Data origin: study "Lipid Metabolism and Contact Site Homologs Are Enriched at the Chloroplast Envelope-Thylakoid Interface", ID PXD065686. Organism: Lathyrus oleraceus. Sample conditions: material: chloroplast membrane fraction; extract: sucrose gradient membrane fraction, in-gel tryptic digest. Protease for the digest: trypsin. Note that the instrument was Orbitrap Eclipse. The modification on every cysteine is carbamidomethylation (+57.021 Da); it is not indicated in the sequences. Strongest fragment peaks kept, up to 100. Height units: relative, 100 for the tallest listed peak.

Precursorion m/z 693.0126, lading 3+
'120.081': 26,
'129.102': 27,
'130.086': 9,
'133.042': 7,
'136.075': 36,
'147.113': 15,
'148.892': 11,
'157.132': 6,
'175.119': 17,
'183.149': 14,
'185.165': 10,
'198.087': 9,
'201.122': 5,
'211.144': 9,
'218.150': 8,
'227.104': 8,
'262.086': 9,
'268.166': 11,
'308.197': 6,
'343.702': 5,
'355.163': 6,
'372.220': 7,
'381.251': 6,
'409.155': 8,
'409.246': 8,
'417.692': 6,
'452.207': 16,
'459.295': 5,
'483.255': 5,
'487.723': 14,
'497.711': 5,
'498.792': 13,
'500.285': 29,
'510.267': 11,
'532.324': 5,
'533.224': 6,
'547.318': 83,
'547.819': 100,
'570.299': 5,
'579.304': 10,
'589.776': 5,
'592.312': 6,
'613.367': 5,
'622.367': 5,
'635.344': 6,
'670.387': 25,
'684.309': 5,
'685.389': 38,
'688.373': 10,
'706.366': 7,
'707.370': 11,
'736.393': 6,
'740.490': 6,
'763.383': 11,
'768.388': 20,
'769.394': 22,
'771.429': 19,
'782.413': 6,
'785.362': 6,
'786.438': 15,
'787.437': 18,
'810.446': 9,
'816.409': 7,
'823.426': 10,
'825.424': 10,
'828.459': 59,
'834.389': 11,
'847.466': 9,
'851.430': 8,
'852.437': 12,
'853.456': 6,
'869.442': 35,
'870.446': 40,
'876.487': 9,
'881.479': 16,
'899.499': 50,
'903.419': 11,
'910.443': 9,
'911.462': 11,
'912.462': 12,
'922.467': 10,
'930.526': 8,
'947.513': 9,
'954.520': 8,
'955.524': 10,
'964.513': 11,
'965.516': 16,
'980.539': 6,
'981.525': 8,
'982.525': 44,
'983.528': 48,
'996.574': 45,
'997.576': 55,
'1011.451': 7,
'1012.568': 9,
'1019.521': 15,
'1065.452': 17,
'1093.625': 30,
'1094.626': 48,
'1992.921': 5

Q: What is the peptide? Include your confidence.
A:
1. M[Oxidation]NFSPLGACALAGTGLPIDR, 99%

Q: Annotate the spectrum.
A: 120.081 is imm(F); 133.042 is imm(C(cam)); 175.119 is y1; 198.087 is b2-CH4SO; 262.086 is b2; 268.166 is PLG internal; 381.251 is GLPI internal; 409.155 is b3; 483.255 is y4-NH3; 500.285 is y4; 613.367 is y5; 670.387 is y6; 771.429 is y7; 782.413 is y16-H2O^2+; 810.446 is y8-H2O; 828.459 is y8; 834.389 is b8; 881.479 is y9-H2O; 899.499 is y9; 1012.568 is y10; 1065.452 is b10
Likely co-fragmented peptide: KFETLSYLPPLTPEQLAK, 3+, precursor 692.39. Ions: 147.113 is y1; 218.150 is y2; 459.295 is y4; 685.389 is y6; 786.438 is y7; 869.442 is b7; 982.525 is b8; 996.574 is y9; 1093.625 is y10